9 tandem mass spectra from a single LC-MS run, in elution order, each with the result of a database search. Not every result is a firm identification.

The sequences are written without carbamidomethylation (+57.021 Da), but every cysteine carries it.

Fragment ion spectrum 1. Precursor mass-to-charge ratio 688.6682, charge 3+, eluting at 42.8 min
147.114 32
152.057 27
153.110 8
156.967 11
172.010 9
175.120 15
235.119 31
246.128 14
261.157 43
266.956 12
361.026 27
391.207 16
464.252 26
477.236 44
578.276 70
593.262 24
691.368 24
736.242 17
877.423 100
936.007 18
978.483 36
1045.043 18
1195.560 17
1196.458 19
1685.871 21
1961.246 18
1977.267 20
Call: YKPHGVCLMTGEITSENK
Confidence in the match: good
Theoretical neutral mass: 2062.9816 Da
Matched intensity: 53%
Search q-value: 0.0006
Residues the ladder does not order: Y1-M9, G11-E12, S15-E16
Peak identities: 147.114 -> y(1), 235.119 -> internal PH, 261.157 -> y(2), 477.236 -> y(4), 578.276 -> y(5), 691.368 -> y(6), 877.423 -> y(8), 978.483 -> y(9)

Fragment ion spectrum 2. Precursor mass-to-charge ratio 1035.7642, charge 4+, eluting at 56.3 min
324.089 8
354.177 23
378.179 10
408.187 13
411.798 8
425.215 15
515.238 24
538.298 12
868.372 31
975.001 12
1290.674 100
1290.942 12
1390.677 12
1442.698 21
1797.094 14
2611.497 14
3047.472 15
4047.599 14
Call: SDVPQGAAILGAISGAHHVHQM[+15.9949]AEHYGVPVILHTDHCAK
Confidence in the match: tentative
Peak identities: 354.177 -> internal PQGA, 378.179 -> y(3), 425.215 -> internal PQGAA, 515.238 -> y(4), 538.298 -> internal PQGAAI, 868.372 -> y(7), 1290.674 -> y(11)

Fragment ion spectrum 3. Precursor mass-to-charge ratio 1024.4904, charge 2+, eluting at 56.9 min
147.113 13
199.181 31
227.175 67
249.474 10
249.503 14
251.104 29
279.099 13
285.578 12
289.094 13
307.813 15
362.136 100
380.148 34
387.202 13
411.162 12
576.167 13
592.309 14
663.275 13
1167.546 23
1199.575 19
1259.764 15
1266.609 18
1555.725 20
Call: DYTIWAVSGDSVQNHIDK
Confidence in the match: good
Theoretical neutral mass: 2046.9647 Da
Matched intensity: 41%
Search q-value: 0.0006
Residues the ladder does not order: D1-Y2, I4-V7, S8-D17
Peak identities: 147.113 -> y(1), 251.104 -> a(2), 279.099 -> b(2), 362.136 -> b(3)-H2O, 380.148 -> b(3), 1199.575 -> y(11)

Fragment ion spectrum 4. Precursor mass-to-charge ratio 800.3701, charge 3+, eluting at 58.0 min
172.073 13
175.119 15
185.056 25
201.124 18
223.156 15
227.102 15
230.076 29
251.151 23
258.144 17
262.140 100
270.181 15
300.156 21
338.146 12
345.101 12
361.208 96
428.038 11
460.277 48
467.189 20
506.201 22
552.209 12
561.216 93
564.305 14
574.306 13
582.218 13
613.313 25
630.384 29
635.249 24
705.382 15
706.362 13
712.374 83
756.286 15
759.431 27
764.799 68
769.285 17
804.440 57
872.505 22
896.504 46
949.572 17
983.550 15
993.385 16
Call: DNDDATHSHQFMQIEGLVVDK
Confidence in the match: firm
Theoretical neutral mass: 2398.0859 Da
Matched intensity: 47%
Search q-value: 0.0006
Residues the ladder does not order: D1-N2, D4-H7, S8-H9, F11-Q13, G16-L17, D20-K21
Peak identities: 230.076 -> b(2), 262.140 -> y(2), 270.181 -> internal GLV, 300.156 -> internal IEG, 345.101 -> b(3), 361.208 -> y(3), 460.277 -> y(4), 552.209 -> b(10)-H2O++, 561.216 -> b(10)++, 630.384 -> y(6), 759.431 -> y(7), 769.285 -> b(7), 872.505 -> y(8), 983.550 -> y(9)-NH3, 993.385 -> b(9)

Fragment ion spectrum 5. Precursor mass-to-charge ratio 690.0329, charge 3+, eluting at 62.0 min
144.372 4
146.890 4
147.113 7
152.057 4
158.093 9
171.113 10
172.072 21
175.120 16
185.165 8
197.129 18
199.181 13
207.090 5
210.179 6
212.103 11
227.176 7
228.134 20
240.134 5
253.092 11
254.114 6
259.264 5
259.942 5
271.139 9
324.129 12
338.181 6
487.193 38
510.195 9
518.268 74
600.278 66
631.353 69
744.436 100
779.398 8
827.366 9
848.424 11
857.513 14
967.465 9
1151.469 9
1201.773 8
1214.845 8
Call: DHAYLPQGSELLLITQNR
Confidence in the match: firm
Theoretical neutral mass: 2067.0749 Da
Matched intensity: 65%
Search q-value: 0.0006
Residues the ladder does not order: D1-H2, P6-L11, T15-N17
Peak identities: 158.093 -> y(1)-NH3, 175.120 -> y(1), 199.181 -> internal LL-CO, 227.176 -> internal LL, 253.092 -> b(2), 324.129 -> b(3), 487.193 -> b(4), 518.268 -> y(4), 600.278 -> b(5), 631.353 -> y(5), 744.436 -> y(6), 857.513 -> y(7)

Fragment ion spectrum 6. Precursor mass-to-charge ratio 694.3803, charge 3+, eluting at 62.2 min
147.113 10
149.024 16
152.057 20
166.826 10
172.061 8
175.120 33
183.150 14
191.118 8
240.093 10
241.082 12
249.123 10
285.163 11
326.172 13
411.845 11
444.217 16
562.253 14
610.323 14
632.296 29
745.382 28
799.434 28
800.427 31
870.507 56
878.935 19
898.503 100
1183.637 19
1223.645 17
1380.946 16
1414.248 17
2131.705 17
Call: RIEELTGVPIDIISTGPDR
Confidence in the match: good
Theoretical neutral mass: 2080.1164 Da
Matched intensity: 57%
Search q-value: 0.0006
Residues the ladder does not order: R1-G7, P9-D11, S14-T15, G16-D18
Peak identities: 175.120 -> y(1), 191.118 -> b(3)-H2O++, 326.172 -> internal PID, 444.217 -> y(4), 632.296 -> y(6), 745.382 -> y(7), 799.434 -> b(7), 870.507 -> a(8), 898.503 -> b(8), 1183.637 -> y(11), 1223.645 -> b(11)

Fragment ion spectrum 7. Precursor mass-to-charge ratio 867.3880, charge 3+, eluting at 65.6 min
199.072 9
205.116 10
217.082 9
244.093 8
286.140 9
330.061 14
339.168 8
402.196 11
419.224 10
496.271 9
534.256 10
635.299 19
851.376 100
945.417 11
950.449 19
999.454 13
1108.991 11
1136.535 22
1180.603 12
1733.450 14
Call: DTEGNVTDIAYDGLDAVSETDQSGK
Confidence in the match: good
Theoretical neutral mass: 2599.1409 Da
Matched intensity: 65%
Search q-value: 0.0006
Residues the ladder does not order: D1-T2, E3-I9, A10-A16, S18-E19, Q22-K25
Peak identities: 199.072 -> b(2)-H2O, 217.082 -> b(2), 244.093 -> internal DQ, 286.140 -> internal DGL, 402.196 -> y(4)-NH3, 419.224 -> y(4), 534.256 -> y(5), 635.299 -> y(6), 851.376 -> y(8), 945.417 -> b(9), 950.449 -> y(9)

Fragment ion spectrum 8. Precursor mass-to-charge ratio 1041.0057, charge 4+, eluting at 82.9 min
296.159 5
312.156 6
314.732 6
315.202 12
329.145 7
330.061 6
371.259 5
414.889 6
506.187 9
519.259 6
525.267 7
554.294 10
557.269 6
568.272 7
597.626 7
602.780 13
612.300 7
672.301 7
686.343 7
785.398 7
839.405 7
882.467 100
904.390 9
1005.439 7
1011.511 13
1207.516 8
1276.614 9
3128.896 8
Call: ADAAPVSAQETYEQAAIQFDDQVDVVFQLEPVDQQPAK
Confidence in the match: tentative
Peak identities: 312.156 -> internal PVD, 315.202 -> y(3), 329.145 -> b(4), 506.187 -> internal QFDD, 525.267 -> b(6), 554.294 -> y(5)-NH3, 568.272 -> internal PVDQQ, 612.300 -> b(7), 686.343 -> y(6), 882.467 -> y(8), 1011.511 -> y(9)

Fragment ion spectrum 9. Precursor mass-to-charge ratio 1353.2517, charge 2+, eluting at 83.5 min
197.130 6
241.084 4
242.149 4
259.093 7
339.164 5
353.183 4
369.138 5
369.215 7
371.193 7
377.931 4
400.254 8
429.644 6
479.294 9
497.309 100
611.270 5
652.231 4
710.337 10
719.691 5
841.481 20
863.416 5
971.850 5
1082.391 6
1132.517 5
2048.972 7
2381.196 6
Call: QLEEQVLEIESGAILVISGSLPPGVK
Confidence in the match: tentative
Peak identities: 241.084 -> internal EE-H2O, 242.149 -> b(2), 259.093 -> internal EE, 353.183 -> b(3)-H2O, 371.193 -> b(3), 400.254 -> y(4), 497.309 -> y(5), 611.270 -> b(5)-NH3, 710.337 -> b(6)-NH3, 841.481 -> y(9)

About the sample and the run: Proteomics-type runs of Bacillus samples. Proteins were digested with trypsin.